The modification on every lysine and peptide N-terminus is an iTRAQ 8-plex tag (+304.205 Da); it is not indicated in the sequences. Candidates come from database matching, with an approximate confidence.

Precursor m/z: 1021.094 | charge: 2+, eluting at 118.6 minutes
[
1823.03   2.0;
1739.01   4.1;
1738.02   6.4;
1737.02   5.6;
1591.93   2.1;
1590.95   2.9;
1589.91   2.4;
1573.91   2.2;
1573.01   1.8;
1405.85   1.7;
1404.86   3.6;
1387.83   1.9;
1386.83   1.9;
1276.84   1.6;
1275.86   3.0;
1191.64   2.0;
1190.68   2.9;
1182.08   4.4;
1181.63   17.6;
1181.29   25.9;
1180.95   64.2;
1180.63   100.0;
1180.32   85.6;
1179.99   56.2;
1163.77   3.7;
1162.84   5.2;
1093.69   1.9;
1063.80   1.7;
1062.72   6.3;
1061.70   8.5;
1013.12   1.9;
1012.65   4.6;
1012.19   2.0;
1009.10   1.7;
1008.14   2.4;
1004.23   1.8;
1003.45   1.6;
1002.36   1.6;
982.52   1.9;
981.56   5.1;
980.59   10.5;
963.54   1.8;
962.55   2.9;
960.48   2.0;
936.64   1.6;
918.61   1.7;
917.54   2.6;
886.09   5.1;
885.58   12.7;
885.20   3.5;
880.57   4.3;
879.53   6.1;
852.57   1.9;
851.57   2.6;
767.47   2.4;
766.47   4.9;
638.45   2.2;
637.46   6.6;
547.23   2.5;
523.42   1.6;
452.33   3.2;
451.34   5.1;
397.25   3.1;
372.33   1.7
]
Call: FANEITPITISVK
ID confidence: 0.90
Theoretical neutral mass: 2040.2081 Da
Share of listed intensity explained: 16%
Bonds covered: 6 of 12
Protein: Acetyl-CoA acetyltransferase, mitochondrial (Acat1, P17764)
Residues: 228-240
Order taken from the database: A2-E4, P7-I8, T9-V12
Matched peaks: 980.59 = b6; 1061.70 = y7; 1062.72 = y7 M+1; 879.53 = b5; 1162.84 = y8; 981.56 = b6 M+1; 451.34 = y1; 766.47 = b4; 880.57 = b5 M+1; 1163.77 = y8 M+1; 452.33 = b1; 1275.86 = y9; 1190.68 = b8; 1590.95 = b12; 962.55 = b6-H2O; 1589.91 = y12; 767.47 = b4 M+1; 1573.91 = b12-NH3; 1591.93 = b12 M+1; 1191.64 = b8 M+1; 1012.19 = precursor-H2O 2+; 1276.84 = y9 M+1

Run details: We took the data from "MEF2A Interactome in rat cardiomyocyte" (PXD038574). The sample was taken from Rattus norvegicus. Experimental condition: strain: Sprague Dawley; material: primary neonatal cardiomyocytes; treatment: anti-Flag immunoprecipitation; medium: DMEM/F12 with 10% fetal bovine serum; mixed conditions: 3 Flag-MEF2A transfected and 3 non-transfected control IPs. The sample was digested using trypsin. Instrument = Orbitrap Fusion; fragmentation = CID. MS2 resolution: low (0.5 m/z tolerance).